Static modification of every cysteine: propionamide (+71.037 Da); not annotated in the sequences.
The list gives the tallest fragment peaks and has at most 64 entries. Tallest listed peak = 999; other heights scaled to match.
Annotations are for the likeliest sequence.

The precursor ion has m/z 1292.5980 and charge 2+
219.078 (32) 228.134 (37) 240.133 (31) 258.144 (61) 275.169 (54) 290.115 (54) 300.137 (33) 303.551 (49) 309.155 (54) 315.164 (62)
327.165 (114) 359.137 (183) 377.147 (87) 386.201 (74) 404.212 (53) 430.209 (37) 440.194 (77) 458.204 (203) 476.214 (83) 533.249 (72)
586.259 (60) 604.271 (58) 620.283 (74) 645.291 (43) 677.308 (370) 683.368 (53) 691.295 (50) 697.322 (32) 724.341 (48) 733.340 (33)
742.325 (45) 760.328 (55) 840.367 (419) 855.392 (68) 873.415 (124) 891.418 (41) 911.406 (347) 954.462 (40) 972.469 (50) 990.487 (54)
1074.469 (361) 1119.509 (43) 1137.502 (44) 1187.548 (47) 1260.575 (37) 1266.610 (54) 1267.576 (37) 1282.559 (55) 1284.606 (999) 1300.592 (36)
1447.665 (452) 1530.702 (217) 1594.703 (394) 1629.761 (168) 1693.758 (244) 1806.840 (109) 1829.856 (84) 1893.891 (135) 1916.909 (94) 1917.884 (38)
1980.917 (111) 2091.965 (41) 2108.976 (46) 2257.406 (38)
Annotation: y2 (275.169), y3 (404.212), y4 (533.249), y5 (620.283), y6 (677.308), y7 (840.367), y8 (911.406), y9 (1074.469), y10 (1187.548), y11 (1284.606), y12 (1447.665), y12++ (724.341), y13 (1594.703), y14 (1693.758), y15 (1806.840), y16 (1893.891), y17 (1980.917), y18 (2108.976), b3 (290.115), b4 (377.147), b5 (476.214), b6 (604.271), b7 (691.295), b9 (891.418), b10 (990.487), b12 (1300.592), y2-NH3 (258.144), y3-H2O (386.201), y11-H2O (1266.610), y11-NH3 (1267.576), y13-CH4SO (1530.702), y14-CH4SO (1629.761), y17-CH4SO (1916.909), y18-NH3 (2091.965), b4-H2O (359.137), b5-H2O (458.204), b6-H2O (586.259), b8-H2O (760.328), b9-H2O (873.415), b10-H2O (972.469), b11-H2O (1119.509), b12-H2O (1282.559), int MS (219.078), int VQ (228.134), int SVQ (315.164)
Best hit: SAMSVQSSLVM(+15.99)YPIYAYGSEEQK
How sure: confident, 99%
Mods: oxidation on M11; Monoisotopic mass: 2583.1873 Da; Precursor mass error: -2.3 ppm; Intensity explained: 87%; Bonds covered: 19 of 22; Taxon: Bos taurus; Neutral mass: 2583.181 Da

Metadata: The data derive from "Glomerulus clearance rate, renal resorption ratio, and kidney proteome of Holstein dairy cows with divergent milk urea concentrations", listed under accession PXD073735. The biological source of the sample is Bos taurus. Conditions of this sample: strain: German Holstein; material: kidney cortex and medulla; medium: total mixed ration, 15% crude protein. Protein cleavage by trypsin. Instrument of acquisition: Q Exactive HF.